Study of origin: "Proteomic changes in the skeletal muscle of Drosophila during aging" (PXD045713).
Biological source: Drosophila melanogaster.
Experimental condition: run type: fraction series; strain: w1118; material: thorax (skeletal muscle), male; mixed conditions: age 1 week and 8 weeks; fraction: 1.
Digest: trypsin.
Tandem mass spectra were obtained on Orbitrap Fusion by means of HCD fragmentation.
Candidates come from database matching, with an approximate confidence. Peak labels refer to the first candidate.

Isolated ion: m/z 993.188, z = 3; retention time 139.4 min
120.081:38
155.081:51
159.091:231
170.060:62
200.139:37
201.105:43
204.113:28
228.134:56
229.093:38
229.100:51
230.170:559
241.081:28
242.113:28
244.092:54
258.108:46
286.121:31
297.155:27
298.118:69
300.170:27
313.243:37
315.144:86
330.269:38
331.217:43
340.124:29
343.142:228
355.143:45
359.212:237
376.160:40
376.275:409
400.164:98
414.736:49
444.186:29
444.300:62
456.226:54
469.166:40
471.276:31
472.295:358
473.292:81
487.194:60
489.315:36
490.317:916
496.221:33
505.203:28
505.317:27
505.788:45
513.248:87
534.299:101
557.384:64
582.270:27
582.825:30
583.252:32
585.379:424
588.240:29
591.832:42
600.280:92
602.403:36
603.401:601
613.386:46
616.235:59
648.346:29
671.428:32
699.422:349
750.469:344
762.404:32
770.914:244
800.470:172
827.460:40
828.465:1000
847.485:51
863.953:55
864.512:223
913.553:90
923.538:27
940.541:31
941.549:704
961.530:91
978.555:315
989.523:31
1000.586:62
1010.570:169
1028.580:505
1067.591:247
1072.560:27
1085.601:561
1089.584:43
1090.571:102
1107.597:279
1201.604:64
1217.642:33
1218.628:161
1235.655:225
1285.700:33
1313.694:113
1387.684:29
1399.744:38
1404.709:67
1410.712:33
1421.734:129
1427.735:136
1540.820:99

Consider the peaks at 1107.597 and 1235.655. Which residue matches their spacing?
gap=128.058; residue=glutamine (Q); residue mass=128.059

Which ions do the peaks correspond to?
imm(F) 120.081, internal-GP 155.081, imm(W) 159.091, internal-IN-CO 200.139, internal-PM-CO 201.105, internal-IN 228.134, internal-NN 229.093, internal-PM 229.100, whole tag 230.170, internal-SGP 242.113, internal-NE 244.092, internal-QE 258.108, internal-GPM 286.121, a_1 331.217, internal-PMN 343.142, b_1 359.212, internal-NNF 376.160, y_1 376.275, internal-GPMN 400.164, a_2 444.300, internal-PMNL 456.226, b_2 472.295, y_2-NH3 473.292, y_2 490.317, internal-ENNF 505.203, a_3 557.384, b_3 585.379, y_3 603.401, a_4 671.428, b_4 699.422, y_4 750.469, a_5 800.470, b_5 828.465, y_5-NH3 847.485, y_5 864.512, a_6 913.553, b_6-H2O 923.538, b_6 941.549, y_6-NH3 961.530, y_6 978.555, a_7 1000.586, b_7-H2O 1010.570, b_7 1028.580, b_8-H2O 1067.591, b_8 1085.601, y_7-H2O 1089.584, y_7-NH3 1090.571, y_7 1107.597, y_8-H2O 1217.642, y_8-NH3 1218.628, y_8 1235.655, a_10 1285.700, b_10 1313.694, a_11 1399.744, b_11-NH3 1410.712, b_11 1427.735, b_12 1540.820

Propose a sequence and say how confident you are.
1) [+229.1629]-ELINELSGPMNLW[+15.9949]QENNFINK[+229.1629] | 0.85
2) [+229.1629]-ELINELSGPM[+15.9949]NLWQENNFINK[+229.1629] | 0.15
The doubt is over which residue is modified.